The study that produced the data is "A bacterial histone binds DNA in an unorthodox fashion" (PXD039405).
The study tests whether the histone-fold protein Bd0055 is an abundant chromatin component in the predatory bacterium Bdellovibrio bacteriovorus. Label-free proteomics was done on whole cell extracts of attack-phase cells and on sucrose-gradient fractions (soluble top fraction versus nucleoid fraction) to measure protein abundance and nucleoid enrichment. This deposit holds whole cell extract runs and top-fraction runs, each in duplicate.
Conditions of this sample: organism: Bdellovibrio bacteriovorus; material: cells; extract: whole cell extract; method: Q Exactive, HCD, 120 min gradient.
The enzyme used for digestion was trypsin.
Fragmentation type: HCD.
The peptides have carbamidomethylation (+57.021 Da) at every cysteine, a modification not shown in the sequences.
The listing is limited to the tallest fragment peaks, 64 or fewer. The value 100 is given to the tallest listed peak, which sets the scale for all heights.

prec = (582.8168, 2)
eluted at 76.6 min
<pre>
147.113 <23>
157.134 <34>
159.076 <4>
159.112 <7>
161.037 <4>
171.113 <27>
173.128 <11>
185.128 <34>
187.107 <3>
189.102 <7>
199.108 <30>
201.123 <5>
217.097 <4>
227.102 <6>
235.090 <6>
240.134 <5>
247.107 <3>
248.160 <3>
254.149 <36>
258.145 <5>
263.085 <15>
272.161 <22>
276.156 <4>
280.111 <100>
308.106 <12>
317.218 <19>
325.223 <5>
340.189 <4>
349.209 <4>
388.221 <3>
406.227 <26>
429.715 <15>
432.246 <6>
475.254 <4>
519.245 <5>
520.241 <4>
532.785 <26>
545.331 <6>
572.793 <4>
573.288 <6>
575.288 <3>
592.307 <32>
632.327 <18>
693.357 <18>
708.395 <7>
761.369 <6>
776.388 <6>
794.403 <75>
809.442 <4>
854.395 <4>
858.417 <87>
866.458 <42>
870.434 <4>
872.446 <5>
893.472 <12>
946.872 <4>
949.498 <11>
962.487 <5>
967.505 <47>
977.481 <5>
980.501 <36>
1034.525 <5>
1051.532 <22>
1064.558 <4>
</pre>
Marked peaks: 147.113 [y1 +K]; 248.160 [y2 +T]; 349.209 [y3 +T]; 406.227 [y4 +G]; 592.307 [y5 +W]; 693.357 [y6 +T]; 794.403 [y7 +T]; 893.472 [y8 +V]; 980.501 [y9 +S]; 1051.532 [y10 +A]; 185.128 [b2 +IA]; 272.161 [b3 +S]; 388.221 [y4-H2O]; 575.288 [y5-NH3]; 776.388 [y7-H2O]; 962.487 [y9-H2O]; 1034.525 [y10-NH3]; 254.149 [b3-H2O]; 157.134 [a2]; 240.134 [internal ASV-H2O]; 258.145 [internal ASV]
Proposed sequence: IASVTTWGTTK, confident, 99%
Elemental formula: C52H85N13O17 | Calculated monoisotopic mass: 1163.6186 Da | Share of listed intensity explained: 41% | Cleavages seen: 10 of 10 | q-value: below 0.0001 | Precursor neutral mass: 1163.619 Da | Residues whose order the peaks leave open: none
Probable co-eluting peptide: TPTGTYIDGIK, 2+, precursor 583.31. Ions: 199.108 [b2]; 317.218 [y3]; 432.246 [y4]; 545.331 [y5]; 708.395 [y6]; 809.442 [y7]; 866.458 [y8]; 967.505 [y9]; 1064.558 [y10]